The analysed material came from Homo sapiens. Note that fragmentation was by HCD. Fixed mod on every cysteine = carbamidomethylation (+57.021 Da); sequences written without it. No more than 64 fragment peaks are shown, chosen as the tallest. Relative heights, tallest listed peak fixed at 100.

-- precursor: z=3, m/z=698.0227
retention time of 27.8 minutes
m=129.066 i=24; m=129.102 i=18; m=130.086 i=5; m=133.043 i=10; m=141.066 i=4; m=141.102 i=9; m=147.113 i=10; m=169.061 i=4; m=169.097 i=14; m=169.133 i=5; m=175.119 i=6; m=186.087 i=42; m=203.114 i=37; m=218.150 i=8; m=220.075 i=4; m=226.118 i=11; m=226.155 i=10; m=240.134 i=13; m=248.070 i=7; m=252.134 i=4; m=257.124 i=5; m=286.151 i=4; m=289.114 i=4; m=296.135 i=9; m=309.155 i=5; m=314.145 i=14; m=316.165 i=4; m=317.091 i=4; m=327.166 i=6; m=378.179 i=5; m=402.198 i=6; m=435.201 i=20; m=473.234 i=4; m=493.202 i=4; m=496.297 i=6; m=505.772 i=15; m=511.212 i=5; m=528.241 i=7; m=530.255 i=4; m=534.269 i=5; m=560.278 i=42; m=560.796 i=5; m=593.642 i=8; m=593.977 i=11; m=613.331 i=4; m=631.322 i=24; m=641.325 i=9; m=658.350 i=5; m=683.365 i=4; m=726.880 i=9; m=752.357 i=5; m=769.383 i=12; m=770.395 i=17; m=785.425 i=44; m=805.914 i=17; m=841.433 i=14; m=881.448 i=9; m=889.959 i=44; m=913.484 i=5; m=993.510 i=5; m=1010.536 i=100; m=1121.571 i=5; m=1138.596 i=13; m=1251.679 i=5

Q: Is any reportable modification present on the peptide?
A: Negative.

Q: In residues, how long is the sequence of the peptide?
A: Residue count: 22.

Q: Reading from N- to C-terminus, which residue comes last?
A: Arginine (R)

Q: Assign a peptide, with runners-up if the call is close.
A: GAGQPAASSNLQPQPKPSSGGR
Reliability: almost certain, 99%

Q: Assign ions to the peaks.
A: 1010.536 y10+; 785.425 y8+; 889.959 y18++; 560.278 y6+; 186.087 b3+; 129.066 b2+; 770.395 y15++; 805.914 y16++; 505.772 y10++; 169.097 internal PA; 841.433 y17++; 314.145 b4+; 240.134 internal PAA; 1138.596 y11+; 226.118 internal QP; 226.155 internal PK; 726.880 y14++; 881.448 y18-NH3++; 296.135 b4-H2O+; 141.102 internal PA-CO; 528.241 internal PAASSN; 327.166 internal PAAS; 402.198 internal SSNL; 175.119 y1+; 993.510 y10-NH3+; 1121.571 y11-NH3+; 257.124 internal AGQ; 560.796 y11-H2O++; 1251.679 y12+; 913.484 y9+; 683.365 y13++; 289.114 internal SSN; 286.151 a4+